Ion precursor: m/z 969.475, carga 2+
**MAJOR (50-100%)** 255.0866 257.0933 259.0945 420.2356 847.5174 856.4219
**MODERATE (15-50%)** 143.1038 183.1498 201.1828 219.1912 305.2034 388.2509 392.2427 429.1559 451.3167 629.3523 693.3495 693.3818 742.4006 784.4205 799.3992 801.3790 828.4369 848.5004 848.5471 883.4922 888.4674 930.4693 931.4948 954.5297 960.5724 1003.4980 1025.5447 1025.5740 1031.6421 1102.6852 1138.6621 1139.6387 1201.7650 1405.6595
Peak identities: y7 (888.4674), y8 +D (1003.4980), y11 +SWE (1405.6595), b1 +(itraq8)-D (420.2356), a1 (392.2427)
Rank 1: (itraq8)-DLSWEDAWNITQR
Posterior probability: 90%
Modified residues: an iTRAQ 8-plex tag on the N-terminus
Matched intensity: 12%
Order not shown by the fragments: S3-E5, A7-R13

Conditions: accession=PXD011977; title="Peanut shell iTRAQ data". The sample material stems from Arachis hypogaea. iTRAQ-labelled peptides pooled, fractionated by high-pH (pH 9.8) reversed-phase HPLC on a Prominence system, fractions analysed on a TripleTOF 5600. The sample: run type: fraction series; material: shell; extract: high-pH reversed-phase peptide fraction; itraq channels: mixed treatment conditions. The proteins were cleaved with trypsin. Instrument = TripleTOF 5600.